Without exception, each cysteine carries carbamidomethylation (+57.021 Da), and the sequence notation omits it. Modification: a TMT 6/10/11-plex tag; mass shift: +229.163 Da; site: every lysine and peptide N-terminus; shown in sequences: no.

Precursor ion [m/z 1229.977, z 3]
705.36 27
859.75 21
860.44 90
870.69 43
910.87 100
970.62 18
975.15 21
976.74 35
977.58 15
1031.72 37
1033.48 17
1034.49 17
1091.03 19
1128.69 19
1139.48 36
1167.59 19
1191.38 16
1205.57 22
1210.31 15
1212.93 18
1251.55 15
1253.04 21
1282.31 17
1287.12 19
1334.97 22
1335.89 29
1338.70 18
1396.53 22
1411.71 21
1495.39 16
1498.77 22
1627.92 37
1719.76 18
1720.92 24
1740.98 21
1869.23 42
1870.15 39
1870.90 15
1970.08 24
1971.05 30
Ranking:
1) LAALQLMQQNASQLETPSSLEN(+0.98)GGPSSLESK, 0.85
Mods: deamidation on N22; Molecular formula: C151[13C]8H265N39[15N]2O56S; Calculated mass: 3686.9079 Da; Intensity explained: 57%; Bonds covered: 11 of 30; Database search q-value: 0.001; Residues the ladder does not order: L1-M7, Q8-A11, S18-E21, N22-G23, G24-S27, L28-K31
Assignments: y16(2+) 910.87, b14(2+) 870.69, b15 1869.23, b15 M+1 1870.15, y18(2+) 1031.72, y20(2+) 1139.48, y7 or b16-H2O(2+) 976.74, b16 M+1 1971.05, y4 705.36, b16 1970.08, b25-H2O(2+) 1396.53, b12 1498.77, y10 1205.57, b11 1411.71, y15(2+) 859.75, y17(2+) 975.15, y23-NH3(2+) or y23-H2O(2+) 1287.12, b7 970.62, b17(2+) 1034.49, y8 1033.48

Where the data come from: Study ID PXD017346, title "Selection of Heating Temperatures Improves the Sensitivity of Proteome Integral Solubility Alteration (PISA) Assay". The origin of the sample is Homo sapiens. Experimental condition: material: cell line lysate. Digestion enzyme: trypsin. Setup: Orbitrap Fusion, CID. MS2 resolution: low (0.5 m/z tolerance).